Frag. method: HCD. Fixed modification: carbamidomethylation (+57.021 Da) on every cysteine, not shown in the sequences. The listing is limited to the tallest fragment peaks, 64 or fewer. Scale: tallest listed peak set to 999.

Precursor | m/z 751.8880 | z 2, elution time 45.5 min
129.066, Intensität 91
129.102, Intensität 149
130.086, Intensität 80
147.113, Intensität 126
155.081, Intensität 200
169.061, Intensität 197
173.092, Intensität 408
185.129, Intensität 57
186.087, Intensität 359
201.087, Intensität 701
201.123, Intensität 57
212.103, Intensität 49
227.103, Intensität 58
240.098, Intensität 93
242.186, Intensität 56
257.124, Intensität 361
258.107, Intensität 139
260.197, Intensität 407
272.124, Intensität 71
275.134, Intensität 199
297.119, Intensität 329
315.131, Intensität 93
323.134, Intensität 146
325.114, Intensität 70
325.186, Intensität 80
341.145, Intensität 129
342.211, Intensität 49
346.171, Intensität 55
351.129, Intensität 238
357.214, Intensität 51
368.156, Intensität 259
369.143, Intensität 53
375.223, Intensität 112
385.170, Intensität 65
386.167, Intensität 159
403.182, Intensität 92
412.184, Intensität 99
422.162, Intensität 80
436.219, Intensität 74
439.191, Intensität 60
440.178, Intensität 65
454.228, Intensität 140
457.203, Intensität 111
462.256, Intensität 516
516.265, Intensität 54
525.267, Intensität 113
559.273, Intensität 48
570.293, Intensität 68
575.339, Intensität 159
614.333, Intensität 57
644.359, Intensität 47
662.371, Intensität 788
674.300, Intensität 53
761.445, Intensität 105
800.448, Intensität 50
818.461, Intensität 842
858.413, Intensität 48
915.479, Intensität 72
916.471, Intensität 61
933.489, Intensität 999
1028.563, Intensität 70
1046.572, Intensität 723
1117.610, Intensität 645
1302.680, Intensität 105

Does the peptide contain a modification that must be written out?
None to report.

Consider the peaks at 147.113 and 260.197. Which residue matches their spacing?
Subtraction gives 113.084, which matches the residue mass of leucine or isoleucine (L/I) (113.084).

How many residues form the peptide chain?
Its length is 15 residues.

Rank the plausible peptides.
AEGQALDGVSISDLK (confidence 99%)

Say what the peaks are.
* 933.489 = y9+
* 818.461 = y8+
* 662.371 = y6+
* 1046.572 = y10+
* 201.087 = b2+
* 1117.610 = y11+
* 462.256 = y4+
* 173.092 = a2+
* 260.197 = y2+
* 257.124 = internal GQA
* 186.087 = internal GQ
* 297.119 = internal EGQ-H2O
* 368.156 = b4-H2O+
* 386.167 = b4+
* 575.339 = y5+
* 129.102 = y1-H2O+
* 258.107 = b3+
* 147.113 = y1+
* 375.223 = y3+
* 457.203 = b5+
* 1302.680 = y13+
* 761.445 = y7+
* 315.131 = internal EGQ
* 240.098 = b3-H2O+
* 403.182 = internal SISD
* 130.086 = y1-NH3+
* 915.479 = y9-H2O+
* 272.124 = internal DGV
* 1028.563 = y10-H2O+
* 570.293 = b6+
* 440.178 = b5-NH3+
* 439.191 = b5-H2O+
* 614.333 = y12-H2O++
* 185.129 = internal AL
* 201.123 = internal SI
* 242.186 = y2-H2O+
* 369.143 = b4-NH3+
* 357.214 = y3-H2O+
* 800.448 = y8-H2O+
* 644.359 = y6-H2O+

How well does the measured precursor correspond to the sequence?
The calculated m/z is 751.8885, so the error is -0.6 ppm.

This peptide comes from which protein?
Replication protein A 70 kDa DNA-binding subunit (RPA1, P27694), residues 417 to 431.

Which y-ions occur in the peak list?
y1, y2, y3, y4, y5, y6, y7, y8, y9, y10, y11 and y13.

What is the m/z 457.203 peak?
mz=457.203; ion=b5+; description=the first 5 residues (AEGQA), charge 1+